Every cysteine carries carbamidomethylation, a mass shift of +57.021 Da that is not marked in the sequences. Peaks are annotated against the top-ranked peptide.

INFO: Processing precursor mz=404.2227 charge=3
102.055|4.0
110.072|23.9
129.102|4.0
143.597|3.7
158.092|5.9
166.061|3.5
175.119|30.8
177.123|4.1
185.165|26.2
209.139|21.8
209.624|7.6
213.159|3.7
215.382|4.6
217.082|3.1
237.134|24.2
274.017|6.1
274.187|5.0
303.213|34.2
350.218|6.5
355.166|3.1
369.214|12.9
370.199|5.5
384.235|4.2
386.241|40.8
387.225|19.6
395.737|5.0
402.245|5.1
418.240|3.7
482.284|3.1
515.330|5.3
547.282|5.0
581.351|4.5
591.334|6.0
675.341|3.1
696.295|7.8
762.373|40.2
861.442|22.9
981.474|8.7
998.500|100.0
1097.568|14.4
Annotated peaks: 175.119 -> y1 +R, 303.213 -> y2 +K, 418.240 -> y3 +D, 209.624 -> y3(2+), 547.282 -> y4 +E, 675.341 -> y5 +Q, 762.373 -> y6 +S, 861.442 -> y7 +V, 998.500 -> y8 +H, 1097.568 -> y9 +V, 213.159 -> b2 +LV, 350.218 -> b3 +H, 158.092 -> y1-NH3, 143.597 -> y2-NH3(2+), 981.474 -> y8-NH3, 185.165 -> a2, 209.139 -> int(VH-CO), 237.134 -> int(VH), 102.055 -> immonium E, 110.072 -> immonium H
Suggested sequence: LVHVSQEDKR
P(correct): 0.99
Chemical formula: C51H87N17O17 | Theoretical neutral mass: 1209.6466 Da | Precursor error: -0.3 ppm | Matched intensity: 72% | Backbone bonds with an ion: 9 of 9 | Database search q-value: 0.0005 | Measured neutral mass: 1209.646 Da | Specificity: one end was not made by the enzyme

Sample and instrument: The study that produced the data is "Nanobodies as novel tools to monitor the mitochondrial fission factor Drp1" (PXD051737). The sample was taken from Homo sapiens. Experimental condition: strain: U2OS; material: cell lysate pull-down (bound fraction); extract: nanotrap immunoprecipitation. Enzyme: trypsin. Instrument of acquisition: Q Exactive HF. Fragment m/z values are singly charged equivalents where a charge could be assigned, and as recorded otherwise.